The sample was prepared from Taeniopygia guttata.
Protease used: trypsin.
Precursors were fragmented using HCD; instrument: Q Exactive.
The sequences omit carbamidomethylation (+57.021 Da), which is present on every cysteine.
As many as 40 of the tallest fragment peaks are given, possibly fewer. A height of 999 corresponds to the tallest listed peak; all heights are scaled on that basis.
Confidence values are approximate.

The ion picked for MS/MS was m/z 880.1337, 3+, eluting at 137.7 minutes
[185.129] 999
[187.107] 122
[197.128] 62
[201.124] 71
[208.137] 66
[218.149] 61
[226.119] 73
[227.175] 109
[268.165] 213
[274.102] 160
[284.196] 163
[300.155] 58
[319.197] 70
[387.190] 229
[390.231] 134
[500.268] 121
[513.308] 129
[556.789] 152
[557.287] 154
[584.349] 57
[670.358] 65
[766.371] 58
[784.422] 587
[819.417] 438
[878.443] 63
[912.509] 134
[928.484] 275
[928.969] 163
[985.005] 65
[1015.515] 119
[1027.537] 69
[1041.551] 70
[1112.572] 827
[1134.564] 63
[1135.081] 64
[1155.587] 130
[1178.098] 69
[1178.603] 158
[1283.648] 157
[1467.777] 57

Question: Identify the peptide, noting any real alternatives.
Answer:
1. IAVSGELLTSEAALQQDKPPAEATAK [very strong, 99%]

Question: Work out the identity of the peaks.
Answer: 218.149 (y2); 319.197 (y3); 390.231 (y4); 784.422 (y8); 912.509 (y9); 1027.537 (y10); 1155.587 (y11); 1283.648 (y12); 1467.777 (y14); 928.484 (y18++); 985.005 (y19++); 1041.551 (y20++); 1134.564 (y22++); 1178.098 (y23++); 185.129 (b2); 284.196 (b3); 557.287 (b6); 201.124 (y2-NH3); 187.107 (y4-NH3++); 227.175 (internal LL); 274.102 (internal SGE); 300.155 (internal GEL); 1178.603 (y23++ isotope)

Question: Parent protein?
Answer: Microtubule-associated protein (MAP4, A0A674HIW3), residues 507 to 532.

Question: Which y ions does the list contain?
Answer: y2, y3, y4, y8, y9, y10, y11, y12, y14, y18, y19, y20, y22 and y23.